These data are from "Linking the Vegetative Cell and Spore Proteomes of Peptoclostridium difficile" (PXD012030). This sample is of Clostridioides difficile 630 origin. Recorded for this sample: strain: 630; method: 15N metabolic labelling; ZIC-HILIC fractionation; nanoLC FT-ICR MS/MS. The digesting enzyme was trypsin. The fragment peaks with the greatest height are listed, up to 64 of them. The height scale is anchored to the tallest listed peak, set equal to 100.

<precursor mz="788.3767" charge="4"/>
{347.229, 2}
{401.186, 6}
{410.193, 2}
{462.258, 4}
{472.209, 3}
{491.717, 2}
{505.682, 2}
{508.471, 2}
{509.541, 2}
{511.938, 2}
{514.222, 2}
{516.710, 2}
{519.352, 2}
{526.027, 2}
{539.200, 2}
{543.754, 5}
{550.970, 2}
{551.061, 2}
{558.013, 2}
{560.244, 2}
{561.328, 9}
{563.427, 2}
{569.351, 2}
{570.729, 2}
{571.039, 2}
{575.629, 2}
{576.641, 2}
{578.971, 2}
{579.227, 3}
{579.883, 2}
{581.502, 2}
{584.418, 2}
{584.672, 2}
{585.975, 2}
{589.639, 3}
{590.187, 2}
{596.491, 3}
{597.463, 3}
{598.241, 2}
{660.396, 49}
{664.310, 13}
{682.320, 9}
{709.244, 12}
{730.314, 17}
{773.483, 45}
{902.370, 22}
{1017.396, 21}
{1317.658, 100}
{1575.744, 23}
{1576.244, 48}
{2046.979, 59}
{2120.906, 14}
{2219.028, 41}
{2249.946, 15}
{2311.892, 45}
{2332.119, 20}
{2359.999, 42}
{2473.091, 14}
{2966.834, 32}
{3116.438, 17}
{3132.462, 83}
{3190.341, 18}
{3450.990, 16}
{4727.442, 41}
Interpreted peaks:
- 347.229: y3 +LSK
- 462.258: y4 +D
- 561.328: y5 +V
- 660.396: y6 +V
- 773.483: y7 +I
- 1317.658: y12
- 2046.979: y19
- 2219.028: y21 +GD
- 2332.119: y22 +L
- 682.320: b7
- 410.193: b8^2 +H
- 2120.906: b21
- 2249.946: b22 +E
- 664.310: b7-18
- 401.186: b8-18^2
- 543.754: b11-18^2
- 2359.999: b23-18
- 2473.091: b24-18
- 1575.744: precursor^2
- 1576.244: precursor^2 isotope
Best match: HTSGAVEHLGDNRTGEGDGDDEQIVVDLSK (90%)
Mods: none; Formula: C128H204N40O53; Calculated monoisotopic mass: 3149.4497 Da; Error: +8.9 ppm; Bonds covered: 12 of 29; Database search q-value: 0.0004; Protein's organism: Clostridioides difficile